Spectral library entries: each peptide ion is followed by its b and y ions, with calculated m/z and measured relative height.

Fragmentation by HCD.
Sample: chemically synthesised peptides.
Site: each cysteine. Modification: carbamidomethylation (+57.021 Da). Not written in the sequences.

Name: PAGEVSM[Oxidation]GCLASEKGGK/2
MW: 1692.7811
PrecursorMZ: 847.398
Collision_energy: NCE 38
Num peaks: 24
147.1128 7 y1
169.0972 46 b2
204.1343 9 y2
226.1186 51 b3
261.1557 53 y3
355.1612 100 b4
389.2507 45 y4
454.2296 19 b5
518.2933 16 y5
541.2617 8 b6
605.3253 38 y6
620.7867 4 y12++
676.3624 31 y7
688.2971 1 b7
763.3529 2 y15++
789.4465 12 y8
905.3492 4 b9
949.4772 7 y9
1006.4986 33 y10
1018.4332 1 b10
1153.5341 6 y11
1240.5660 16 y12
1339.6344 4 y13
1525.6985 1 y15

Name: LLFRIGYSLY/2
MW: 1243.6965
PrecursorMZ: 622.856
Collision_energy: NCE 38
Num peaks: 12
182.0812 72 y1
227.1754 15 b2
295.1652 16 y2
530.3449 22 b4
643.4290 5 b5
700.4504 15 b6
863.5138 30 b7
871.4672 7 y7
950.5458 100 b8
1018.5356 77 y8
1063.6299 20 b9
1131.6198 15 y9

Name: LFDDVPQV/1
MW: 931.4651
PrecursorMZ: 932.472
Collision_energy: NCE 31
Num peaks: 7
246.1448 11 y2
261.1598 8 b2
343.1976 100 y3
376.1867 5 b3
442.2660 2 y4
491.2137 18 b4
590.2820 2 b5

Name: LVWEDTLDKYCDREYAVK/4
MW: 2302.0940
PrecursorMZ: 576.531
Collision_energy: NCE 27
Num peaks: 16
147.1128 6 y1
213.1598 20 b2
383.2163 1 y6++
554.2715 2 y13+++
592.6138 4 y14+++
602.2768 2 y9++
635.6280 11 y15+++
666.3243 6 y10++
686.6473 2 b16+++
697.6544 100 y16+++
723.8377 5 y11++
730.6772 13 y17+++
780.3798 4 y12++
830.9036 4 y13++
888.4171 19 y14++
952.9384 12 y15++

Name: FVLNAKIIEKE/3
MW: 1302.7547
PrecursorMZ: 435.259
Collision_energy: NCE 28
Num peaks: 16
148.0604 15 y1
247.1441 31 b2
276.1554 21 y2
316.1867 1 y5++
380.2342 2 y6++
405.1980 8 y3
415.7527 5 y7++
472.7742 20 y8++
518.2820 8 y4
529.3162 100 y9++
545.3082 1 b5
578.8581 29 b10++
631.3661 7 y5
759.4611 4 y6
830.4982 6 y7
944.5411 6 y8

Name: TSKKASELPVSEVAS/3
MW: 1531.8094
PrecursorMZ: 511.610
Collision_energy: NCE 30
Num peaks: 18
106.0499 31 y1
177.0870 38 y2
189.0870 7 b2
276.1554 1 y3
423.2400 8 b8++
445.2769 2 b4
471.7664 8 b9++
516.3140 2 b5
521.3006 23 b10++
564.8166 14 b11++
603.3461 2 b6
629.3379 100 b12++
678.8721 29 b13++
714.3907 5 b14++
732.3887 4 b7
845.4727 17 b8
1041.5939 5 b10
1257.6685 3 b12

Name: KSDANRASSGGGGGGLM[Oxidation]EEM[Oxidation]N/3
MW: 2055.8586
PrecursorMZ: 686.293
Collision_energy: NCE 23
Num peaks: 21
133.0608 27 y1
280.0962 53 y2
331.1612 2 b3
409.1388 10 y3
415.7094 2 b8++
459.2254 2 b9++
487.7361 2 b10++
516.2413 3 b5
538.1813 6 y4
544.7576 4 b12++
573.2683 4 b13++
601.7791 6 b14++
630.2898 8 b15++
685.2167 8 y5
686.8318 44 b16++
760.3495 62 b17++
824.8708 48 b18++
855.3223 1 y7
889.3922 100 b19++
912.3438 1 y8
962.9099 43 b20++

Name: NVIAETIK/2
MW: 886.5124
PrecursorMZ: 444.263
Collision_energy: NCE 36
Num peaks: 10
147.1128 61 y1
214.1186 53 b2
260.1969 45 y2
327.2027 5 b3
337.7078 1 y6++
361.2445 60 y3
490.2871 30 y4
561.3243 100 y5
674.4083 73 y6
773.4767 2 y7